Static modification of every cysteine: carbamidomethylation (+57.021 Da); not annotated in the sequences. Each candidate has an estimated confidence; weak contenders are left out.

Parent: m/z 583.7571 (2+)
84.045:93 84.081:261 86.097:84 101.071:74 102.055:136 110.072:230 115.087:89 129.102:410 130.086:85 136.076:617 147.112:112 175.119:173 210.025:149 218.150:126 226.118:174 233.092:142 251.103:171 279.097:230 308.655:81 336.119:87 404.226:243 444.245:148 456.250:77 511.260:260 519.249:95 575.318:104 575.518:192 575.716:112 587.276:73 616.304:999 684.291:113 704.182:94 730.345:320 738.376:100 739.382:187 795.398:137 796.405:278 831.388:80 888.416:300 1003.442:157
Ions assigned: 175.119 -> y1 +R; 404.226 -> y4 +AAS; 519.249 -> y5 +D; 616.304 -> y6 +P; 308.655 -> y6++; 730.345 -> y7 +N; 831.388 -> y8 +T; 888.416 -> y9 +G; 1003.442 -> y10 +N[+0.9840]; 279.097 -> b2 +YN[+0.9840]; 336.119 -> b3 +G; 251.103 -> a2; 136.076 -> immonium Y
Possible peptides:
1. YN[+0.9840]GTNPDAASR	99%
Formula: C47H71N15O20 | Monoisotopic mass: 1165.5000 Da | Precursor mass error: -0.3 ppm | Neutral mass: 1165.500 Da

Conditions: Species of origin: Homo sapiens. The sample: material: lung tissue; clinical group: lung adenocarcinoma tumor; method: nanoLC-MS/MS, Q Exactive Plus, data-dependent, label-free. Fragmentation = HCD.